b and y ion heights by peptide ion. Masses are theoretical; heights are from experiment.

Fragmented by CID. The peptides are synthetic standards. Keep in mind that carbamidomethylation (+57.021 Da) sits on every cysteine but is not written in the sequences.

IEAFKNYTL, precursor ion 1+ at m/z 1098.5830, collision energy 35
  866.44 | 100.0% "b7"
  967.49 | 72.0% "b8"
  856.46 | 42.0% "y7"
  703.38 | 38.0% "b6"
  638.35 | 27.0% "y5"
  785.42 | 26.0% "y6"
  461.24 | 19.0% "b4"
  589.33 | 19.0% "b5"
  985.50 | 8.0% "y8"
  314.17 | 5.0% "b3"
  510.26 | 1.0% "y4"

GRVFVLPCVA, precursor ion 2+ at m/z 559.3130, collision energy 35
  514.79 | 100.0% "b9^2"
  672.42 | 55.0% "b6"
  446.21 | 52.0% "y4"
  929.50 | 7.0% "b8"
  465.25 | 4.0% "b8^2"
  460.27 | 3.0% "b4"
  189.12 | 2.0% "y2"
  349.15 | 2.0% "y3"
  658.36 | 1.0% "y6"

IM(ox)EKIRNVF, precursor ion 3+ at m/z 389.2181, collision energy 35
  526.78 | 100.0% "y8^2"
  500.78 | 96.0% "b8^2"
  166.09 | 48.0% "y1"
  453.26 | 36.0% "y7^2"
  324.70 | 30.0% "y5^2"
  451.25 | 17.0% "b7^2"
  261.13 | 11.0% "b2"
  518.26 | 5.0% "b4"
  535.30 | 4.0% "y4"
  648.38 | 3.0% "y5"
  265.15 | 2.0% "y2"
  316.18 | 1.0% "b5^2"
  394.23 | 1.0% "b6^2"

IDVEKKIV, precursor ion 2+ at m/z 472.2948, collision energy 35
  413.76 | 100.0% "b7^2"
  358.24 | 87.9% "y6^2"
  415.75 | 45.5% "y7^2"
  715.47 | 30.3% "y6"
  229.12 | 24.2% "b2"
  713.42 | 24.2% "b6"
  487.36 | 18.2% "y4"
  616.40 | 18.2% "y5"
  359.27 | 12.1% "y3"
  457.23 | 12.1% "b4"
  826.50 | 12.1% "b7"
  830.50 | 12.1% "y7"
  231.17 | 9.1% "y2"
  328.19 | 6.1% "b3"
  357.21 | 6.1% "b6^2"

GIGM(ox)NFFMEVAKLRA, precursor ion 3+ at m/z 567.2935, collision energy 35
  765.38 | 100.0% "y13^2"
  663.36 | 17.0% "y11^2"
  736.87 | 8.0% "y12^2"
  532.80 | 6.0% "y9^2"
  606.33 | 6.0% "y10^2"
  489.21 | 4.0% "b5"
  805.91 | 3.0% "b14^2"
  558.37 | 2.0% "y5"
  171.11 | 1.0% "b2"
  459.27 | 1.0% "y8^2"

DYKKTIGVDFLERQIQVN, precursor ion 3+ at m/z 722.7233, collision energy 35
  968.02 | 100.0% "b16^2"
  903.99 | 93.2% "b15^2"
  905.51 | 39.0% "b8"
  1017.55 | 22.0% "b17^2"
  636.34 | 16.9% "b5"
  847.45 | 16.9% "b14^2"
  705.37 | 11.9% "b12^2"
  640.85 | 10.2% "b11^2"
  783.42 | 8.5% "b13^2"
  510.77 | 6.8% "b9^2"
  360.19 | 3.4% "y3"
  584.31 | 3.4% "b10^2"
  601.33 | 3.4% "y5"
  631.33 | 3.4% "y10^2"
  757.43 | 3.4% "y6"
  886.47 | 3.4% "y7"
  232.13 | 1.7% "y2"

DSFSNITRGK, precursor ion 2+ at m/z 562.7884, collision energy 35
  505.27 | 100.0% "y9^2"
  461.28 | 88.0% "y4"
  775.44 | 50.0% "y7"
  688.41 | 30.0% "y6"
  574.37 | 20.0% "y5"
  921.44 | 17.0% "b8"
  388.22 | 16.0% "y7^2"
  922.51 | 13.0% "y8"
  664.29 | 11.0% "b6"
  360.24 | 9.0% "y3"
  978.46 | 9.0% "b9"
  350.13 | 6.0% "b3"
  204.13 | 5.0% "y2"
  344.71 | 4.0% "y6^2"
  437.17 | 4.0% "b4"
  203.07 | 3.0% "b2"
  551.21 | 3.0% "b5"
  489.74 | 2.0% "b9^2"
  765.34 | 2.0% "b7"
  287.69 | 1.0% "y5^2"

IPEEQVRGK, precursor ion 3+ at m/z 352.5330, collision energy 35
  471.75 | 100.0% "y8^2"
  423.23 | 10.0% "y7^2"
  211.14 | 1.0% "b2"

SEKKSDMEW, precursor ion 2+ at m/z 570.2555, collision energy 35
  935.41 | 100.0% "b8"
  462.22 | 62.5% "y7^2"
  468.21 | 62.5% "b8^2"
  205.10 | 37.5% "y1"
  675.33 | 25.0% "b6"
  806.37 | 25.0% "b7"
  923.43 | 25.0% "y7"
  795.33 | 12.5% "y6"